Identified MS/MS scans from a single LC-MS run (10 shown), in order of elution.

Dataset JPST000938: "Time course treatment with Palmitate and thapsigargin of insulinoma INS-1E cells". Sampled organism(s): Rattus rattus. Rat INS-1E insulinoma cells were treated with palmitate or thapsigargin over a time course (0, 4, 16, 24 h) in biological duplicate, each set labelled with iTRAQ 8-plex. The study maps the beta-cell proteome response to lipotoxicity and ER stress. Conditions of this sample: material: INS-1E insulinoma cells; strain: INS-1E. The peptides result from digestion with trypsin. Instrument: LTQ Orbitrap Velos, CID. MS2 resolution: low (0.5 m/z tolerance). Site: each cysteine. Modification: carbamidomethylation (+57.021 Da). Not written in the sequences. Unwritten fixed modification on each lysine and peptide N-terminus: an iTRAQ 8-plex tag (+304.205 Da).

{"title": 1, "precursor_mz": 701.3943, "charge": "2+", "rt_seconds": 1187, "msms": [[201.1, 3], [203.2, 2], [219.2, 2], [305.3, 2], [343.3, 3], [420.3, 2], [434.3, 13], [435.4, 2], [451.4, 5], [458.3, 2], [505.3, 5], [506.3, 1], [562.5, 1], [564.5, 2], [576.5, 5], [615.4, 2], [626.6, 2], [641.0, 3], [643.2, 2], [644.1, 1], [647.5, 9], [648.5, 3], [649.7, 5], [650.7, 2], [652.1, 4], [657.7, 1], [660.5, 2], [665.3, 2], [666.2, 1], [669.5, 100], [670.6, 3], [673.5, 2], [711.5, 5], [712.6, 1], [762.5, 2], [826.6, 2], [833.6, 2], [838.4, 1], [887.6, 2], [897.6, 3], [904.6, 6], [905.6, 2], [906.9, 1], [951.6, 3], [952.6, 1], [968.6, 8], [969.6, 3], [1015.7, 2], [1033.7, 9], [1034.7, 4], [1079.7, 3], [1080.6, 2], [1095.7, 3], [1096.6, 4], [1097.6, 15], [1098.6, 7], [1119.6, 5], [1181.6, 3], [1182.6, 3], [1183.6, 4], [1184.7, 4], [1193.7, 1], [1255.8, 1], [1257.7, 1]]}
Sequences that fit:
- EAADM[Oxidation]LK 0.90
Elemental formula: C46[13C]14H104N14[15N]2O19S
Intensity explained: 19%
Interpreted peaks: 434.3: b1, 435.4: b1 13C, 451.4: y1, 505.3: b2, 506.3: b2 13C, 564.5: y2, 576.5: b3, 673.5: b4-H2O, 711.5: y3, 712.6: y3 13C, 826.6: y4, 838.4: b5, 897.6: y5, 968.6: y6, 969.6: y6 13C

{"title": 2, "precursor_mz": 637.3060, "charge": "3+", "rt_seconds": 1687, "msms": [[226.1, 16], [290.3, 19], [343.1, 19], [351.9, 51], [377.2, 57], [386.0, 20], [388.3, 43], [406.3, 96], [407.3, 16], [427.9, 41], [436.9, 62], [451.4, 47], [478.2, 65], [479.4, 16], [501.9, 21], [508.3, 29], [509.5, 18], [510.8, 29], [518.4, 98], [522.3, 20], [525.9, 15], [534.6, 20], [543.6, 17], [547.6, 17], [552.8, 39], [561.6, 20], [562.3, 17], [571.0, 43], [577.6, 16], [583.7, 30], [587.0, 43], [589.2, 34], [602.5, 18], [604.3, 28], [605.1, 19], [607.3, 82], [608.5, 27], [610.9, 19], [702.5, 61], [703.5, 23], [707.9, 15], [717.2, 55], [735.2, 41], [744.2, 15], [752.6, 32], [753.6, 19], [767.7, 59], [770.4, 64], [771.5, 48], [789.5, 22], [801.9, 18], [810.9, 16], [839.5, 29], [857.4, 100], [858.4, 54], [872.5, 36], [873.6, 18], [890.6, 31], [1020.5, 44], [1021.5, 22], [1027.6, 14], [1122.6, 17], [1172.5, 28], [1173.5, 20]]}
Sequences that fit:
- TPQASTYSYETSDR 0.99
Elemental formula: C74[13C]7H124N21[15N]O31
Intensity explained: 58%
Interpreted peaks: 290.3: y2, 377.2: y3, 406.3: b1, 407.3: b1 13C, 478.2: y4, 479.4: y4 13C, 501.9: y8-H2O++, 510.8: y8++, 518.4: b7-H2O++, 561.6: y9++, 571.0: b8++, 607.3: y5, 608.5: y5 13C, 702.5: b4, 703.5: b4 13C, 707.9: b10-H2O++, 717.2: b10++, 767.7: b11++, 770.4: y6, 789.5: b5, 801.9: b12-H2O++, 810.9: b12++, 839.5: y7-H2O, 857.4: y7, 858.4: y7 13C, 872.5: b6-H2O, 873.6: b6-H2O 13C, 890.6: b6, 1020.5: y8, 1021.5: y8 13C, 1122.6: b8-H2O

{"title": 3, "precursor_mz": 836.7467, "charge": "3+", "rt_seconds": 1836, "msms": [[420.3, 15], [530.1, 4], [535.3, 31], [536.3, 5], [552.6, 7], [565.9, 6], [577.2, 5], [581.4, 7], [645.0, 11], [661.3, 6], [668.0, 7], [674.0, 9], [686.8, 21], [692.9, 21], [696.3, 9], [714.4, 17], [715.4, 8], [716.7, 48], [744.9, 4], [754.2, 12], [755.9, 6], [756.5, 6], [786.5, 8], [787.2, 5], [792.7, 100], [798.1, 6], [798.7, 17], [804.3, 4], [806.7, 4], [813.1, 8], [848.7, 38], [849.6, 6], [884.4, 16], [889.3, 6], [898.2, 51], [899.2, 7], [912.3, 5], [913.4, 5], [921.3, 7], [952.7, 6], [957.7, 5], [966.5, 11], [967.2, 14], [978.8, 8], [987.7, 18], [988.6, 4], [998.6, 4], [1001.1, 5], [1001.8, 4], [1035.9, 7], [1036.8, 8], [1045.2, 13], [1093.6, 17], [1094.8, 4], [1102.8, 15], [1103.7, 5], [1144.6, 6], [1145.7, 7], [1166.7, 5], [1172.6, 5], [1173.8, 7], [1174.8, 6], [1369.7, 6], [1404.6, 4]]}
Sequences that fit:
- DDKHGGYENAVHSGALDD 0.99
Elemental formula: C92[13C]14H162N30[15N]2O38
Intensity explained: 62%
Interpreted peaks: 420.3: b1, 535.3: b2, 536.3: b2 13C, 577.2: y6, 581.4: b5++, 645.0: b12+++, 674.0: b13+++ or y13++, 692.9: b14+++, 696.3: y7-H2O, 714.4: y7, 715.4: y7 13C, 716.7: b15+++, 754.2: b16+++, 792.7: b17+++, 848.7: b10++, 884.4: y9, 898.2: b11++, 966.5: b12++, 978.8: y16-H2O++ or y16-NH3++, 987.7: y16++, 998.6: y10, 1045.2: y17++, 1144.6: b5-NH3, 1404.6: y14

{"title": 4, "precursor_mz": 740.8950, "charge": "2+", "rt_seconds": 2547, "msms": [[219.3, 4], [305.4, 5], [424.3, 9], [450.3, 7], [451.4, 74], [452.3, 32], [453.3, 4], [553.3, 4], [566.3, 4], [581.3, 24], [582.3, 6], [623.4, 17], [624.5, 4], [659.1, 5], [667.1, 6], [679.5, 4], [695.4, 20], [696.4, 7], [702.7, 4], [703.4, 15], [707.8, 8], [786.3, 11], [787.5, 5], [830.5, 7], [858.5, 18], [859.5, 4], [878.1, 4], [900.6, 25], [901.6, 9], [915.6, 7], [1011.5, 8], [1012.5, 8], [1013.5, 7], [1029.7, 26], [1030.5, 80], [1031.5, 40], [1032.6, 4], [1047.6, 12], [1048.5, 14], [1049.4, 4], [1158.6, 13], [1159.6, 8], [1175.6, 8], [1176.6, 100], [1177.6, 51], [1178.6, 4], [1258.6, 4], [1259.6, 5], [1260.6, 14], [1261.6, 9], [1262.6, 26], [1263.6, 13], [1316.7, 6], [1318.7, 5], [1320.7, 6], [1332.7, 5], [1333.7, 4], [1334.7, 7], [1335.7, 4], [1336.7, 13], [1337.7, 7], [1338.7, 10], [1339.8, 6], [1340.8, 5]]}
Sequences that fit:
- FENYGDK 0.99
Elemental formula: C53[13C]14H101N15[15N]2O20
Intensity explained: 45%
Interpreted peaks: 424.3: a1, 451.4: y1, 553.3: a2, 566.3: y2, 581.3: b2, 582.3: b2 13C, 623.4: y3, 624.5: y3 13C, 695.4: b3, 696.4: b3 13C, 786.3: y4, 830.5: a4, 858.5: b4, 859.5: b4 13C, 900.6: y5, 901.6: y5 13C, 915.6: b5, 1011.5: y6-H2O, 1029.7: y6, 1030.5: b6, 1031.5: b6 13C

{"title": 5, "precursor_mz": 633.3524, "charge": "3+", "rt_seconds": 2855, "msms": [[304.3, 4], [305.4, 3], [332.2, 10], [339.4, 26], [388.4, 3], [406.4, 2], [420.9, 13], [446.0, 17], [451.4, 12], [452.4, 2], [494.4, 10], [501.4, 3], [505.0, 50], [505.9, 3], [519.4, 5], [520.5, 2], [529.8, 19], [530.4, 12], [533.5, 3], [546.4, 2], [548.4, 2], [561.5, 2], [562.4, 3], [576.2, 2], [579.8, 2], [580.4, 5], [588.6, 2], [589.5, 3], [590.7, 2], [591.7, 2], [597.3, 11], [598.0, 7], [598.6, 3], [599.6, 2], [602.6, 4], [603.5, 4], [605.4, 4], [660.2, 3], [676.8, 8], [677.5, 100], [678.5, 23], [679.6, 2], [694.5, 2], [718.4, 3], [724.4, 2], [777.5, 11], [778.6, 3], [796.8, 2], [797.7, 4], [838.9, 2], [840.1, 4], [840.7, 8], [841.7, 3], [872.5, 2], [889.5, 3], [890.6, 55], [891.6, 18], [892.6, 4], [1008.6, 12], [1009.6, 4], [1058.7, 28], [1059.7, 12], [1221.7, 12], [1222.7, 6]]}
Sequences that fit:
- TQDQLPAYPEK 0.99
Elemental formula: C71[13C]14H136N20[15N]2O26
Intensity explained: 76%
Interpreted peaks: 339.4: y3++, 406.4: b1, 420.9: y4++, 446.0: b5++, 451.4: y1, 452.4: y1 13C, 494.4: b6++, 505.0: y6++, 529.8: b7++, 561.5: y7++, 580.4: y2, 677.5: y3, 678.5: y3 13C, 724.4: b10++, 777.5: b4, 778.6: b4 13C, 840.7: y4, 841.7: y4 13C, 872.5: b5-H2O, 890.6: b5, 891.6: b5 13C, 1008.6: y6, 1009.6: y6 13C, 1058.7: b7, 1059.7: b7 13C, 1221.7: b8, 1222.7: b8 13C

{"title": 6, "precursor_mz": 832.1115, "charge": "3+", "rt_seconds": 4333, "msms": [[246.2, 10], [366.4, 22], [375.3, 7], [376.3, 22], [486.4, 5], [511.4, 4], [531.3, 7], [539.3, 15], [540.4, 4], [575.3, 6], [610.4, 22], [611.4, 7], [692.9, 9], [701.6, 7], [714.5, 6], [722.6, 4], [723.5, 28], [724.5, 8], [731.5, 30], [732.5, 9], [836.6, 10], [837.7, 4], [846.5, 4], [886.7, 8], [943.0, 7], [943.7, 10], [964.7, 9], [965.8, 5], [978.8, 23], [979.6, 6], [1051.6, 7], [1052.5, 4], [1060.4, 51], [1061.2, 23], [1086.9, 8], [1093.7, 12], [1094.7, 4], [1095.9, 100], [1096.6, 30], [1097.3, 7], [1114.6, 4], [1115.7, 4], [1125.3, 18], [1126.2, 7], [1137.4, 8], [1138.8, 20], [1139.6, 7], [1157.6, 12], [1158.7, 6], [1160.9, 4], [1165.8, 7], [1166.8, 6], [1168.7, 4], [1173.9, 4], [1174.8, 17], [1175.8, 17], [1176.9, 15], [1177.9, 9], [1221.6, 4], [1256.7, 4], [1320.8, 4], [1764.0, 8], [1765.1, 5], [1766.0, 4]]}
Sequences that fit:
- AYALLQEQVGGTLDAEREAR 0.99
Elemental formula: C100[13C]7H176N31[15N]O36
Intensity explained: 56%
Interpreted peaks: 246.2: y2, 366.4: y6++, 375.3: y3, 376.3: b1, 511.4: a2, 531.3: y4, 539.3: b2, 540.4: b2 13C, 610.4: b3, 611.4: b3 13C, 701.6: y13++, 714.5: y6-NH3, 723.5: b4, 724.5: b4 13C, 731.5: y6, 732.5: y6 13C, 836.6: b5, 837.7: b5 13C, 846.5: y7, 886.7: y16++, 943.0: y17++, 964.7: b6, 965.8: b6 13C, 978.8: y18++, 1060.4: y19++, 1093.7: b7, 1094.7: b7 13C, 1125.3: b18++, 1157.6: y11-NH3, 1158.7: y11-NH3 13C, 1160.9: b19++, 1174.8: y11, 1221.6: b8, 1256.7: y12-NH3, 1320.8: b9, 1764.0: b14, 1765.1: b14 13C

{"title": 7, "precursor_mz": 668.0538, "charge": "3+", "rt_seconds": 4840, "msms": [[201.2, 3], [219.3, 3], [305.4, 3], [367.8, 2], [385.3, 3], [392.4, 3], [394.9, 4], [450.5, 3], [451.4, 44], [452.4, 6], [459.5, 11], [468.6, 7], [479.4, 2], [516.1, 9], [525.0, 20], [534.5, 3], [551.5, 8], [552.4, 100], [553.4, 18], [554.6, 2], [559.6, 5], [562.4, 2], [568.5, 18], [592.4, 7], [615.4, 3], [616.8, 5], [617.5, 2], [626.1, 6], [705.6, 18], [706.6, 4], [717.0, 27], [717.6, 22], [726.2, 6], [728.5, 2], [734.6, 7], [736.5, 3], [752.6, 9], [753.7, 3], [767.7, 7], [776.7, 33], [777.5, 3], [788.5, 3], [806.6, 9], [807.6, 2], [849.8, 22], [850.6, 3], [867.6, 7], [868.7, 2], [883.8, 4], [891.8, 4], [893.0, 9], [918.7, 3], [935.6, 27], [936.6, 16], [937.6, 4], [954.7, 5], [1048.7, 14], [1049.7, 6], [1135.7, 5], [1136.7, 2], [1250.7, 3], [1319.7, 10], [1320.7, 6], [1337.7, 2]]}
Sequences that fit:
- SSLLTELSDSLTK 0.99
Elemental formula: C73[13C]14H152N20[15N]2O30
Intensity explained: 77%
Interpreted peaks: 392.4: b1, 451.4: y1, 452.4: y1 13C, 459.5: b6-H2O++, 479.4: b2, 516.1: b7-H2O++, 525.0: b7++, 552.4: y2, 553.4: y2 13C, 559.6: b8-H2O++, 568.5: b8++, 592.4: b3, 626.1: b9++, 705.6: b4, 706.6: b4 13C, 717.0: b11-H2O++, 726.2: b11++, 734.6: y4-H2O, 752.6: y4, 753.7: y4 13C, 776.7: b12++, 788.5: b5-H2O, 806.6: b5, 807.6: b5 13C, 867.6: y5, 868.7: y5 13C, 935.6: b6, 936.6: b6 13C, 954.7: y6, 1048.7: b7, 1135.7: b8, 1136.7: b8 13C, 1250.7: b9, 1319.7: b10-H2O, 1320.7: b10-H2O 13C, 1337.7: b10

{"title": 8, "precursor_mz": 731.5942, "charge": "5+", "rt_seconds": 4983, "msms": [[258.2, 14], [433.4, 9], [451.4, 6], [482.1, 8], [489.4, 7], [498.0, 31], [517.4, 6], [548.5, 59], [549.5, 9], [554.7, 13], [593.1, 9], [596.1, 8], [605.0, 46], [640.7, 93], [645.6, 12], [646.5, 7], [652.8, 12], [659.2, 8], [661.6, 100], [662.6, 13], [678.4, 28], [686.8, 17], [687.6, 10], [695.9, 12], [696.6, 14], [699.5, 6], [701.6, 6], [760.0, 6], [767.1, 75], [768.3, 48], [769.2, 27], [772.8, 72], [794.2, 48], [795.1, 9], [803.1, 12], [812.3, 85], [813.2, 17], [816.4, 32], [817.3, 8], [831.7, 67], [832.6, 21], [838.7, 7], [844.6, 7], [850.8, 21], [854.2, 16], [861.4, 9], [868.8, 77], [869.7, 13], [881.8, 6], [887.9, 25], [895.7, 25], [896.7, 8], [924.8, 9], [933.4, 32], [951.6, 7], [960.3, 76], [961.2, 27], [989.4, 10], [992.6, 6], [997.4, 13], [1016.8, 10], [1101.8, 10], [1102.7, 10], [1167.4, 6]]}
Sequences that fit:
- M[Oxidation]NPLRVEETAAEQELSTLILTEEEKR 0.99
Elemental formula: C142[13C]14H265N41[15N]2O54S
Intensity explained: 49%
Interpreted peaks: 433.4: y4++, 498.0: y5++, 548.5: y6++, 605.0: y7++, 645.6: b8++, 661.6: y8++, 695.9: b9++, 767.1: b11++, 812.3: y11++, 831.7: b12++, 868.8: y12++, 895.7: b13++, 933.4: y13++, 960.3: b14++ or y22+++, 997.4: y14++, 1016.8: b15++, 1101.8: b17-H2O++, 1167.4: b18++

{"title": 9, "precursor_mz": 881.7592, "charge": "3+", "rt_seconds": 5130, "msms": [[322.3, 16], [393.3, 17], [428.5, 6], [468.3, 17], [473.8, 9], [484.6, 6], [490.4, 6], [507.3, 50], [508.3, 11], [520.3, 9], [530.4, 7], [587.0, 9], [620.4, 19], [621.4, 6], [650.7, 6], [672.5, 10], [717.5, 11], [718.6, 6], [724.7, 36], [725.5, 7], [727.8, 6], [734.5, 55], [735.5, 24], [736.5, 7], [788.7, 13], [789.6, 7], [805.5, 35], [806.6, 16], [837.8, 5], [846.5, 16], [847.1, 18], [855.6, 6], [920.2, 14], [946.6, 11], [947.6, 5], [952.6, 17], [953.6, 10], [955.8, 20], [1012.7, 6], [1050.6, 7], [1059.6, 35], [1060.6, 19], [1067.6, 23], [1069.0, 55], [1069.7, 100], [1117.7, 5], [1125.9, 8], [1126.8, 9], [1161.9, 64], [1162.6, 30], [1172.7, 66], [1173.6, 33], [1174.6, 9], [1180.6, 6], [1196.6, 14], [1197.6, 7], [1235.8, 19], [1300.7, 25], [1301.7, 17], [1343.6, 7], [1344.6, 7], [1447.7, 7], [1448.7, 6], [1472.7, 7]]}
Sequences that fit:
- YGM[Oxidation]NCLIQFEDFANLNAFR 0.99
Elemental formula: C111[13C]7H175N30[15N]O34S2
Intensity explained: 75%
Interpreted peaks: 322.3: y2, 393.3: y3, 468.3: b1, 473.8: b5++, 490.4: y4-NH3, 507.3: y4, 508.3: y4 13C, 530.4: b6++, 587.0: b7++, 620.4: y5, 621.4: y5 13C, 672.5: b3 or y11++, 717.5: y6-NH3, 718.6: y6-NH3 13C, 724.7: b9++, 734.5: y6, 735.5: y6 13C, 805.5: y7, 806.6: y7 13C, 846.5: b11++, 920.2: b12++, 946.6: b5 or b13-H2O++, 952.6: y8, 953.6: y8 13C, 955.8: b13++, 1012.7: b14++, 1050.6: y9-NH3, 1059.6: b6, 1060.6: b6 13C, 1067.6: y9, 1069.0: b15++, 1125.9: b16++, 1161.9: b17++, 1172.7: b7, 1173.6: b7 13C, 1196.6: y10, 1197.6: y10 13C, 1300.7: b8, 1301.7: b8 13C, 1343.6: y11, 1344.6: y11 13C, 1447.7: b9, 1448.7: b9 13C

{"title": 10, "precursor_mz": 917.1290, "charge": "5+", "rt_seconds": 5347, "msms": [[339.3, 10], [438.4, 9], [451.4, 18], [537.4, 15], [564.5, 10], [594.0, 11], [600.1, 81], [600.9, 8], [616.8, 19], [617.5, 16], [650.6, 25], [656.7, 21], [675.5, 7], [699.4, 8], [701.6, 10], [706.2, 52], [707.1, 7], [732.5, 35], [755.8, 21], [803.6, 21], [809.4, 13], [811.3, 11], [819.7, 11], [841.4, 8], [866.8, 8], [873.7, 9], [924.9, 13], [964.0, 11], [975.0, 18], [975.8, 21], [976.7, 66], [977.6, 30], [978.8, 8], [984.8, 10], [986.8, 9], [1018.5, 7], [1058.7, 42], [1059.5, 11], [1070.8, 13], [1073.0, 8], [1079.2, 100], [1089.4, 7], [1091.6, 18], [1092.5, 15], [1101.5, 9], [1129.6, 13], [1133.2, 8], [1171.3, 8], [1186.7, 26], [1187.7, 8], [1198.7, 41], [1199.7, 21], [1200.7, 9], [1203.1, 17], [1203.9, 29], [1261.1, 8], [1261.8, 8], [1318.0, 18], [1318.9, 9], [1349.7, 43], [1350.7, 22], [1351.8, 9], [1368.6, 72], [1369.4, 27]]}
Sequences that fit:
- LAQDPFPLYPGEVLEKDITPLQVVLPNTALHLK 0.90
Elemental formula: C193[13C]21H346N49[15N]3O57
Intensity explained: 33%
Interpreted peaks: 451.4: y1, 564.5: y2, 617.5: b3, 675.5: b9++, 701.6: y3, 732.5: b4, 976.7: b6, 977.6: b6 13C, 986.8: y6, 1186.7: b8, 1187.7: b8 13C, 1203.9: b16++, 1318.0: b18++, 1349.7: b9, 1350.7: b9 13C, 1368.6: b19++